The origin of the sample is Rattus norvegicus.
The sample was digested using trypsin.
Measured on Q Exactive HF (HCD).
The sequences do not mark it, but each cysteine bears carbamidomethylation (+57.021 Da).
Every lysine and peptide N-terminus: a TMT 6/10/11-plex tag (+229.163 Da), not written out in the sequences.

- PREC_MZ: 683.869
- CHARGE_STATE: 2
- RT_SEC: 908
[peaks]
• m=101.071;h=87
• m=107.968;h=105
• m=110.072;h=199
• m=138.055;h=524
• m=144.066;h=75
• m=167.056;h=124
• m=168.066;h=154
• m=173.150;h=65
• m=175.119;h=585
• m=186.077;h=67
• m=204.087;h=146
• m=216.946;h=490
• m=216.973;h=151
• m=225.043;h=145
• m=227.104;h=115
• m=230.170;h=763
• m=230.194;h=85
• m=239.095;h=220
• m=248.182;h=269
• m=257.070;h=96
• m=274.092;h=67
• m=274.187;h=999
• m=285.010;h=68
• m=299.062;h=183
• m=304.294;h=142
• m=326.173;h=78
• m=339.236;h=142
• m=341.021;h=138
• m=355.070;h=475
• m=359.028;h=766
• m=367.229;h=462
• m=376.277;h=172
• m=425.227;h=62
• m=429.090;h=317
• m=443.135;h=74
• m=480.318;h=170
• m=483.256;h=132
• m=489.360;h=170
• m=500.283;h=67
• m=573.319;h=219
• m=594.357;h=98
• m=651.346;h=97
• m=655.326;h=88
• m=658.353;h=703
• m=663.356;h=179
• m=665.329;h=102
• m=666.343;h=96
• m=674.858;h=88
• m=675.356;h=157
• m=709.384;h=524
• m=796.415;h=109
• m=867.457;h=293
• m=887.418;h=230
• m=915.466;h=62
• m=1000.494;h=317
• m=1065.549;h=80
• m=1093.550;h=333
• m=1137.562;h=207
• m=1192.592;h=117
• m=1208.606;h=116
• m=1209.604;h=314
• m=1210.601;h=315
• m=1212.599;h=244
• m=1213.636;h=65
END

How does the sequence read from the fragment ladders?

The neutral mass calculated from the precursor m/z 683.869 and charge 2+ is 1365.723 Da.

y ions read from the C-terminal end; the starting point is water plus a proton (19.018):
y1 175.119: +156.101 = R
y2 274.187: +99.068 = V
y4 500.283: +226.096 = possibly E + P (order not shown)
y6 658.353: +158.070 = possibly A + S, or G + T (order not shown)
y8 887.418: +229.065 = possibly D + N (order not shown)
MH+ - last y ion: 479.31 = possibly H + L/I, after taking off the terminal +229.16 (order not shown)

The b series is read from the N-terminus and starts from a proton (1.007):
b1 367.229: +366.222 = H with the terminal +229.16
b2 480.318: +113.089 = L/I
b3 594.357: +114.039 = N
b4 709.384: +115.027 = D
b5 796.415: +87.031 = S
b6 867.457: +71.042 = A
b8 1093.550: +226.093 = possibly E + P (order not shown)
Subtract the last b ion from the whole peptide (MH+, less water): 255.17 = possibly R + V (order not shown)

These steps get as far as HLNDSA(226.093 Da)VR, leaving the gaps open. Read L as L or I.

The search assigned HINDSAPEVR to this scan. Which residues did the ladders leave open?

226.093: PE, 226.095 by calculation
The peptide's calculated mass is 1365.720 Da.

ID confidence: confident
Ions assigned: 110.07 [imm(H)]; 175.12 [y1]; 230.17 [cleaved tag]; 274.19 [y2]; 326.17 [internal PEV]; 339.24 [a1]; 367.23 [b1]; 425.23 [b6-H2O 2+]; 480.32 [b2]; 483.26 [y4-NH3]; 500.28 [y4]; 594.36 [b3]; 658.35 [y6]; 674.86 [precursor-H2O 2+]; 675.36 [precursor-NH3 2+]; 709.38 [b4]; 796.42 [b5]; 867.46 [b6]; 887.42 [y8]; 1065.55 [a8]; 1093.55 [b8]